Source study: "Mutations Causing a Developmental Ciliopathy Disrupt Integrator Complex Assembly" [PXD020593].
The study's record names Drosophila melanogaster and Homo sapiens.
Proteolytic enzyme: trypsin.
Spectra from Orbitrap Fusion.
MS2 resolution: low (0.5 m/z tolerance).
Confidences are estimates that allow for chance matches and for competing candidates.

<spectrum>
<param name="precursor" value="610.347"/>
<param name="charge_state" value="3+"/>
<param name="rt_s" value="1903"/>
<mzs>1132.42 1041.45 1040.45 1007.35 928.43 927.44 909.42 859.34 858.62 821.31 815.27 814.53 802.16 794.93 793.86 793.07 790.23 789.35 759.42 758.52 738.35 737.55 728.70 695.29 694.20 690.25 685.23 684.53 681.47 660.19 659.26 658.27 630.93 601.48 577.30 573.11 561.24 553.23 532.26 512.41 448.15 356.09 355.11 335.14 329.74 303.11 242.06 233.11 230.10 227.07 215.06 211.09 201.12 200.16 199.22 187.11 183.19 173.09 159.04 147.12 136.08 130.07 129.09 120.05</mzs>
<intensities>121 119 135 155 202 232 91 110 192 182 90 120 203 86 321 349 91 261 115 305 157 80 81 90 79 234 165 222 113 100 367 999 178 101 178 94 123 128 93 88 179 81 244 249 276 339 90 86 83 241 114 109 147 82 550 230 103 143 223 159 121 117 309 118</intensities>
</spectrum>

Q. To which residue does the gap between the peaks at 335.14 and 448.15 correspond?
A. Measured gap 113.01 versus residue mass 113.08: a match to leucine or isoleucine (L/I).

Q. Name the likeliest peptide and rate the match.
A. {"LLQLTKDDIMPLLGMK": 0.99}

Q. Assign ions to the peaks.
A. 129.09 is y(1)-H2O, 147.12 is y(1), 199.22 is a(2), 227.07 is b(2), 329.74 is y(6)(2+), 335.14 is y(3), 355.11 is b(3), 356.09 is b(3) isotope, 448.15 is y(4), 561.24 is y(5), 577.30 is b(10)-H2O(2+), 630.93 is y(11)(2+), 658.27 is y(6), 659.26 is y(6) isotope, 681.47 is y(12)(2+), 738.35 is y(13)(2+), 789.35 is y(7), 790.23 is y(7) isotope, 793.07 is y(14)-H2O(2+), 802.16 is y(14)(2+), 858.62 is y(15)(2+), 909.42 is b(8)-H2O, 927.44 is b(8), 1040.45 is b(9), 1132.42 is y(10)

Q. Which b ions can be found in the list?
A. b2, b3, b8 and b9.

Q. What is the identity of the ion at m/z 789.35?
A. The ion y(7) gives the peak at m/z 789.35; it corresponds to the last 7 residues (MPLLGMK), charge 1+.

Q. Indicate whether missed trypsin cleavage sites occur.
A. Yes; the enzyme missed 1, after K6.

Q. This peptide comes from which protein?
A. Polycomb protein Sfmbt (Sfmbt, Q9VK33, Drosophila melanogaster), residues 1171 to 1186.